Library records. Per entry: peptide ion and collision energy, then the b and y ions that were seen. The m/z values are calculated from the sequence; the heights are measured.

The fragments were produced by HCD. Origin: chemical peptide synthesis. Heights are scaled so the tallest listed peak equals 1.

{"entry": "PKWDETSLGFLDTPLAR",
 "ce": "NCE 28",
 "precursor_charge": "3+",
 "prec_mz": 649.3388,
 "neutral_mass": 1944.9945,
 "peaks": [[175.119, 0.04, "y1"], [226.155, 0.08, "b2"], [228.650, 0.07, "y4++"], [246.156, 0.02, "y2"], [279.174, 0.05, "y5++"], [359.240, 0.03, "y3"], [379.179, 0.01, "b6++"], [393.229, 0.03, "y7++"], [412.234, 0.01, "b3"], [422.695, 0.02, "b7++"], [456.293, 0.43, "y4"], [466.764, 0.04, "y8++"], [479.237, 0.03, "b8++"], [495.274, 0.01, "y9++"], [507.748, 0.06, "b9++"], [527.261, 0.04, "b4"], [551.816, 0.02, "y10++"], [557.341, 0.39, "y5"], [581.282, 0.08, "b10++"], [637.824, 0.06, "b11++"], [656.304, 0.04, "b5"], [672.367, 1.00, "y6"], [695.338, 0.13, "b12++"], [745.862, 0.03, "b13++"], [757.352, 0.04, "b6"], [785.452, 0.43, "y7"], [844.384, 0.12, "b7"], [924.978, 0.01, "y16++"], [932.520, 0.09, "y8"], [957.468, 0.11, "b8"], [989.541, 0.20, "y9"], [1014.489, 0.23, "b9"], [1102.625, 0.01, "y10"], [1161.557, 0.18, "b10"], [1274.642, 0.02, "b11"], [1389.668, 0.01, "b12"]]}

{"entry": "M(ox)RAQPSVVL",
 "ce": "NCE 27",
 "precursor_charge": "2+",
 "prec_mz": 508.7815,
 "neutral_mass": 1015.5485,
 "peaks": [[132.102, 0.28, "y1"], [231.170, 0.38, "y2"], [344.166, 0.21, "b6++"], [393.700, 0.39, "b7++"], [503.239, 0.24, "b4"], [514.324, 0.09, "y5"], [687.324, 0.12, "b6"], [786.393, 1.00, "b7"], [885.461, 0.10, "b8"]]}

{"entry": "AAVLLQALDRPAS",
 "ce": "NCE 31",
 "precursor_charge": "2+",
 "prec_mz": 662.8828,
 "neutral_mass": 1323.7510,
 "peaks": [[106.050, 0.01, "y1"], [143.081, 0.10, "b2"], [177.087, 0.01, "y2"], [242.150, 1.00, "b3"], [274.140, 0.20, "y3"], [329.680, 0.01, "y6++"], [355.234, 0.65, "b4"], [429.227, 0.04, "y8++"], [430.241, 0.23, "y4"], [468.318, 0.17, "b5"], [485.769, 0.04, "y9++"], [526.317, 0.02, "b10++"], [542.311, 0.01, "y10++"], [545.268, 0.29, "y5"], [591.846, 0.01, "y11++"], [596.377, 0.06, "b6"], [658.352, 0.39, "y6"], [667.414, 0.07, "b7"], [729.389, 0.62, "y7"], [780.498, 0.01, "b8"], [857.448, 0.75, "y8"], [895.525, 0.01, "b9"], [970.532, 0.51, "y9"], [1051.626, 0.13, "b10"], [1083.616, 0.21, "y10"], [1182.684, 0.02, "y11"], [1253.721, 0.01, "y12"]]}

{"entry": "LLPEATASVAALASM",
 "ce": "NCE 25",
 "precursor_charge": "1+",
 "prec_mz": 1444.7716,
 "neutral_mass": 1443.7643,
 "peaks": [[524.308, 0.04, "b5"], [625.356, 0.07, "b6"], [696.393, 0.19, "b7"], [749.386, 0.05, "y8"], [783.425, 0.17, "b8"], [820.423, 0.04, "y9"], [882.493, 0.27, "b9"], [953.530, 0.42, "b10"], [1024.567, 1.00, "b11"], [1137.651, 0.47, "b12"], [1208.688, 0.30, "b13"], [1218.604, 0.26, "y13"], [1295.721, 0.08, "b14"]]}

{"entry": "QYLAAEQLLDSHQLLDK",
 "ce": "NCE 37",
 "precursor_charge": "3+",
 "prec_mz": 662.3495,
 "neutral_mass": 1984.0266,
 "peaks": [[147.113, 0.40, "y1"], [262.140, 0.80, "y2"], [292.129, 0.30, "b2"], [375.224, 0.34, "y3"], [377.216, 0.10, "y6++"], [405.213, 0.19, "b3"], [420.732, 0.10, "y7++"], [478.246, 0.04, "y8++"], [488.308, 0.35, "y4"], [534.788, 0.20, "y9++"], [547.287, 0.04, "b5"], [591.330, 0.12, "y10++"], [616.366, 0.29, "y5"], [676.330, 0.20, "b6"], [719.880, 0.06, "y12++"], [753.425, 0.28, "y6"], [755.399, 0.06, "y13++"], [790.918, 0.10, "y14++"], [840.457, 0.56, "y7"], [917.473, 0.03, "b8"], [955.484, 1.00, "y8"], [1068.568, 0.91, "y9"], [1181.652, 0.46, "y10"], [1309.711, 0.05, "y11"], [1438.754, 0.04, "y12"]]}

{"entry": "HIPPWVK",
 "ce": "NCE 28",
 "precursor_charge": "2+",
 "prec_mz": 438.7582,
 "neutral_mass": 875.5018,
 "peaks": [[147.113, 0.08, "y1"], [246.181, 0.03, "y2"], [251.150, 0.45, "b2"], [313.687, 0.01, "y5++"], [316.171, 0.03, "b5++"], [348.203, 0.01, "b3"], [432.261, 0.02, "y3"], [445.256, 0.02, "b4"], [529.313, 0.05, "y4"], [626.366, 1.00, "y5"], [631.335, 0.06, "b5"], [730.404, 0.02, "b6"], [739.450, 0.05, "y6"]]}

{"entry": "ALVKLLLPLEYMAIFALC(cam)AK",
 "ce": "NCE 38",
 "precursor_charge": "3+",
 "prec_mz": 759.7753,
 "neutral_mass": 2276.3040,
 "peaks": [[147.113, 0.21, "y1"], [185.128, 0.23, "b2"], [218.150, 0.23, "y2"], [284.197, 0.11, "b3"], [378.181, 0.80, "y3"], [412.292, 0.03, "b4"], [424.802, 0.14, "b8++"], [491.265, 0.41, "y4"], [525.376, 0.17, "b5"], [545.865, 0.04, "b10++"], [562.302, 0.41, "y5"], [638.460, 0.38, "b6"], [709.370, 0.66, "y6"], [751.544, 1.00, "b7"], [822.454, 0.29, "y7"], [893.491, 0.37, "y8"], [961.681, 0.13, "b9"], [1024.532, 0.12, "y9"], [1090.723, 0.39, "b10"], [1253.787, 0.05, "b11"]]}

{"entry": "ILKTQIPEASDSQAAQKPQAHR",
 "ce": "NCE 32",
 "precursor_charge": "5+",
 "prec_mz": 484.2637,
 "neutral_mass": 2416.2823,
 "peaks": [[175.119, 0.13, "y1"], [227.175, 0.30, "b2"], [304.667, 0.08, "y5++"], [312.178, 0.05, "y2"], [312.510, 0.02, "y8+++"], [368.714, 0.15, "y6++"], [383.215, 0.06, "y3"], [432.744, 0.10, "y7++"], [462.282, 0.08, "b8++"], [468.262, 0.44, "y8++"], [503.781, 0.77, "y9++"], [511.274, 0.05, "y4"], [567.810, 0.06, "y10++"], [574.284, 0.04, "y16+++"], [608.326, 1.00, "y5"], [611.326, 0.09, "y11++"], [668.839, 0.05, "y12++"], [697.461, 0.08, "b6"], [712.355, 0.09, "y13++"], [736.421, 0.18, "y6"], [747.874, 0.05, "y14++"], [864.480, 0.06, "y7"], [923.556, 0.04, "b8"], [994.593, 0.04, "b9"]]}

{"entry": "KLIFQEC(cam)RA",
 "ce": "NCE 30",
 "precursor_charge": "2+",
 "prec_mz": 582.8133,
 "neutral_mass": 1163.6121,
 "peaks": [[242.186, 0.35, "b2"], [246.156, 0.05, "y2"], [332.148, 0.01, "y5++"], [355.270, 0.41, "b3"], [405.682, 0.04, "y6++"], [406.187, 0.33, "y3"], [462.224, 0.03, "y7++"], [502.339, 0.09, "b4"], [518.766, 0.01, "y8++"], [535.229, 0.21, "y4"], [538.289, 0.09, "b8++"], [630.397, 0.03, "b5"], [663.288, 0.35, "y5"], [759.440, 0.04, "b6"], [810.356, 0.97, "y6"], [919.471, 0.01, "b7"], [923.440, 1.00, "y7"], [1036.524, 0.48, "y8"]]}

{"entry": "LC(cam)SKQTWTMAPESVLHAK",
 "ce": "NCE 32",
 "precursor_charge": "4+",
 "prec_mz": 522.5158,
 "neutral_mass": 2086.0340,
 "peaks": [[147.113, 0.32, "y1"], [218.150, 0.09, "y2"], [234.650, 0.03, "y4++"], [274.122, 0.20, "b2"], [327.700, 0.07, "y6++"], [355.209, 0.23, "y3"], [361.154, 0.03, "b3"], [440.748, 1.00, "y8++"], [457.236, 0.04, "y12+++"], [468.293, 0.31, "y4"], [476.267, 0.21, "y9++"], [489.249, 0.09, "b4"], [490.919, 0.02, "y13+++"], [503.245, 0.12, "b8++"], [567.361, 0.11, "y5"], [568.765, 0.06, "b9++"], [592.311, 0.04, "y11++"], [604.284, 0.12, "b10++"], [617.308, 0.05, "b5"], [654.393, 0.54, "y6"], [685.350, 0.04, "y12++"], [718.355, 0.13, "b6"], [783.436, 0.24, "y7"], [880.489, 0.54, "y8"], [904.435, 0.06, "b7"], [951.526, 0.16, "y9"], [987.482, 0.03, "y17++"], [1005.482, 0.06, "b8"], [1082.566, 0.04, "y10"], [1207.560, 0.05, "b10"]]}

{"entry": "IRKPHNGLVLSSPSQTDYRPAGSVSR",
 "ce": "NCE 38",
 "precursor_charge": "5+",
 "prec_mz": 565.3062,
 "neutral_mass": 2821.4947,
 "peaks": [[175.119, 0.17, "y1"], [262.151, 0.02, "y2"], [270.192, 0.03, "b2"], [316.703, 0.04, "b5++"], [337.185, 0.04, "y7++"], [398.287, 0.03, "b3"], [402.235, 0.07, "b7++"], [415.236, 0.03, "y8++"], [458.777, 0.47, "b8++"], [496.767, 1.00, "y9++"], [505.273, 0.06, "y5"], [507.587, 0.03, "y14+++"], [508.312, 0.53, "b9++"], [554.281, 0.15, "y10++"], [564.854, 0.20, "b10++"], [576.310, 0.03, "y6"], [604.805, 0.31, "y11++"], [608.370, 0.08, "b11++"], [632.399, 0.03, "b5"], [651.886, 0.11, "b12++"], [668.834, 0.26, "y12++"], [673.363, 0.29, "y7"], [712.350, 0.41, "y13++"], [746.442, 0.02, "b6"], [760.876, 0.19, "y14++"], [804.392, 0.03, "y15++"], [847.908, 0.04, "y16++"], [916.548, 0.03, "b8"], [1015.616, 0.03, "b9"]]}